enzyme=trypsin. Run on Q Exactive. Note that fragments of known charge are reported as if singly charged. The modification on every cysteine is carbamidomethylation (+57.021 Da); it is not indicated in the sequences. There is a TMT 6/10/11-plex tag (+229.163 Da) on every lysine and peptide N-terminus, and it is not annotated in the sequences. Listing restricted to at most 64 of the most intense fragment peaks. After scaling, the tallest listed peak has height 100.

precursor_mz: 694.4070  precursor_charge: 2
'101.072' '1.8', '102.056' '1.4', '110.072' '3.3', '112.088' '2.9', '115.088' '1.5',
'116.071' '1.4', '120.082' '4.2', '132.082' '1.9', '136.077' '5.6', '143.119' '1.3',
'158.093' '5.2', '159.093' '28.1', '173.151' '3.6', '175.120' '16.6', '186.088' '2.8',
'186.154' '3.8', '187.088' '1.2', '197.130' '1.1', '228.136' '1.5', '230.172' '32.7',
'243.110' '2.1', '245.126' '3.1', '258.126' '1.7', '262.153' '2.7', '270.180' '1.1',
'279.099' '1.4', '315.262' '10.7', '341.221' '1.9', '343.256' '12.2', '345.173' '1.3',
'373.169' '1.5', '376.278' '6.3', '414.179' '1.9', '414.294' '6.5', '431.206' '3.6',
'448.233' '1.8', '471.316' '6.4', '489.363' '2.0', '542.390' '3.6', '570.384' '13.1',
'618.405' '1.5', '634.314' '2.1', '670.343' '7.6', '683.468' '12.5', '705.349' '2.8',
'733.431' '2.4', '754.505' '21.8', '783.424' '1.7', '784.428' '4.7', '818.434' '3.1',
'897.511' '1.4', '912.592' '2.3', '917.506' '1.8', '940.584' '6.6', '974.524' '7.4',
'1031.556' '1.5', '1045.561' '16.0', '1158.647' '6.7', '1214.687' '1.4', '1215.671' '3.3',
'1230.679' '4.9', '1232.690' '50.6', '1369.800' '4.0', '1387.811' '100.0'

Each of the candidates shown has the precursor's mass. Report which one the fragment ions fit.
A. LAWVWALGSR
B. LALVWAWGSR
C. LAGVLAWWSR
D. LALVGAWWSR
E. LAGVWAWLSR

Choice C, LAGVLAWWSR.

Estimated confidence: very strong, 99%
Interpreted peaks:
* 1387.811 = precursor
* 230.172 = tag ion
* 159.093 = imm W
* 754.505 = b6
* 175.120 = y1
* 1045.561 = y9
* 570.384 = b4
* 683.468 = b5
* 343.256 = b1
* 315.262 = a1
* 974.524 = y8
* 940.584 = b7
* 414.294 = b2
* 471.316 = b3
* 158.093 = y1-17
* 431.206 = y3-17
* 542.390 = a4
* 818.434 = y6
* 245.126 = y2-17
* 112.088 = imm R-17
* 705.349 = y5
* 262.153 = y2
* 912.592 = a7
* 634.314 = y4
* 341.221 = internal-AGVL
* 917.506 = y7
* 448.233 = y3
* 228.136 = internal-AGV
* 270.180 = internal-GVL